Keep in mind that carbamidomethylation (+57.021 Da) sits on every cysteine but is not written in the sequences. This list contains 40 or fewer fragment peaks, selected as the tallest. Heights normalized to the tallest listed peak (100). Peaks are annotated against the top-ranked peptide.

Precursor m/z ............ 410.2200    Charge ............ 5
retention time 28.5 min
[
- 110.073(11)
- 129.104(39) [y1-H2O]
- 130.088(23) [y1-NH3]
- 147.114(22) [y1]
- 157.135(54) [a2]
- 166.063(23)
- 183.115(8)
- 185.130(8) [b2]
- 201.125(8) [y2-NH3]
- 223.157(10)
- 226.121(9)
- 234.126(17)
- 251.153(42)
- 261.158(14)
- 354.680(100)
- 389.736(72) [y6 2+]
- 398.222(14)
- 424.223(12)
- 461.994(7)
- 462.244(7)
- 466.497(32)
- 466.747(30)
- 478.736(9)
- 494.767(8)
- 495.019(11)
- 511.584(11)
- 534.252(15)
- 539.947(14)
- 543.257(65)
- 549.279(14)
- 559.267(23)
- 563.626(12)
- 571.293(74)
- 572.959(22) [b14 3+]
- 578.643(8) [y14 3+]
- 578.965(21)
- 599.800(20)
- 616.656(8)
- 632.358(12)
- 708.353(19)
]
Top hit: AIEVGRENREDYRQIAK
Match confidence: probable
Next best: none close
Mods: none
Elemental formula: C86H143N29O29
Calculated monoisotopic mass: 2046.0606 Da
Intensity explained: 28%
Backbone bonds with an ion: 5 of 16
Protein's organism: Homo sapiens

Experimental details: The sample was obtained from Homo sapiens. Proteolytic enzyme: trypsin. Precursor fragmentation: HCD.